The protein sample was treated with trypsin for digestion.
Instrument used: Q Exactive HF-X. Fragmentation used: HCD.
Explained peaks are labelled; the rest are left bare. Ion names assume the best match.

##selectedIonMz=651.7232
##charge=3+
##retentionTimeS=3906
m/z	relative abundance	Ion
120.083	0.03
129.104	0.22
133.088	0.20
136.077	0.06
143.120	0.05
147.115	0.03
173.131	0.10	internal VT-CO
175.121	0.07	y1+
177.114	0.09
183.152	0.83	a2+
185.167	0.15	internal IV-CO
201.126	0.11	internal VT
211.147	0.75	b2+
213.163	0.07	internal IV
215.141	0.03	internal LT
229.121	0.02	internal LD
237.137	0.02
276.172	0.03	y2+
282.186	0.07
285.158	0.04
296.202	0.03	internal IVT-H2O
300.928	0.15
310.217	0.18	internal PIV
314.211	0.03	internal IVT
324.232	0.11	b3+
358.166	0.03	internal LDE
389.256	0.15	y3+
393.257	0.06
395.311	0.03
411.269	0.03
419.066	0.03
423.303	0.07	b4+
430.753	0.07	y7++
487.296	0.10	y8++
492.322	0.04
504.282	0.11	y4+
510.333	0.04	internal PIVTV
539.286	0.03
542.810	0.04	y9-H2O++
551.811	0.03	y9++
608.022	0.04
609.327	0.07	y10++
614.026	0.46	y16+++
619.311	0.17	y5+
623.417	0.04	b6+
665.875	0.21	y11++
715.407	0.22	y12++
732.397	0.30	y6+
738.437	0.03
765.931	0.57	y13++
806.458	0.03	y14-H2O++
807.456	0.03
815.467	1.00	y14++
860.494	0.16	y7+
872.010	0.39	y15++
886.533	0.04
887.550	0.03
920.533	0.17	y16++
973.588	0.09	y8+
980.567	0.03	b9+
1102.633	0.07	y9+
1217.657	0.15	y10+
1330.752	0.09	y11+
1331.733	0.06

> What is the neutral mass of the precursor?
1952.148 Da, the result of (m/z minus 1.00728) times 3.

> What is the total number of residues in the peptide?
17 residues in total.

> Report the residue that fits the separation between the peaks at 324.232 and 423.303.
gap=99.071; residue=valine (V); residue mass=99.068

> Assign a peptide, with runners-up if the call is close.
LPIVTVLDELKIDDLTR
Posterior probability: 0.99